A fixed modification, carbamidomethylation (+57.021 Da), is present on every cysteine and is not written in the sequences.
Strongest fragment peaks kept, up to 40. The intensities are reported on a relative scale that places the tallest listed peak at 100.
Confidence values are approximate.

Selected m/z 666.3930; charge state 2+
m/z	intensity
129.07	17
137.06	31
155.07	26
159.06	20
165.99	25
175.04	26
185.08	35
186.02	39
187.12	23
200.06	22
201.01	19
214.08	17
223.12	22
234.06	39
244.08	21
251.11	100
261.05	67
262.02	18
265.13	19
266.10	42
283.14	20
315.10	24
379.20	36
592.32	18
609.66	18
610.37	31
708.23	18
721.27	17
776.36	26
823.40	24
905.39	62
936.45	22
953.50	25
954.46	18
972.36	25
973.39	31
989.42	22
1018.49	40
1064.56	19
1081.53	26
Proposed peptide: LHQLTETLIQK(+8) (99%)
Mods: a heavy SILAC label on K11
Formula: C53[13C]6H102N14[15N]2O18
Monoisotopic mass: 1330.7700 Da
Matched intensity: 42%
Protein: Golgin subfamily A member 5 (GOLGA5, Q8TBA6)
Protein's organism: Homo sapiens
Neutral mass: 1330.771 Da
What each peak is:
- 155.07: y1
- 283.14: y2
- 610.37: y5
- 953.50: y8
- 1081.53: y9
- 251.11: b2
- 379.20: b3
- 823.40: b7
- 936.45: b8
- 137.06: y1-H2O
- 265.13: y2-H2O
- 266.10: y2-NH3
- 592.32: y5-H2O
- 1064.56: y9-NH3
- 223.12: a2
- 954.46: y8 isotope

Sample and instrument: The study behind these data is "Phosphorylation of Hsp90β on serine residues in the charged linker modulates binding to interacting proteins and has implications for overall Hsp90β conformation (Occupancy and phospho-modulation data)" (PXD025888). The sample is from Homo sapiens. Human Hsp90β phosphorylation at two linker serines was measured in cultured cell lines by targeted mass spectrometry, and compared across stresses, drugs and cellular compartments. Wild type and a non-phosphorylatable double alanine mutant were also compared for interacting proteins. Acquisition instrument: Orbitrap Fusion. Fragments were measured at unit resolution, so match them within 0.5 m/z.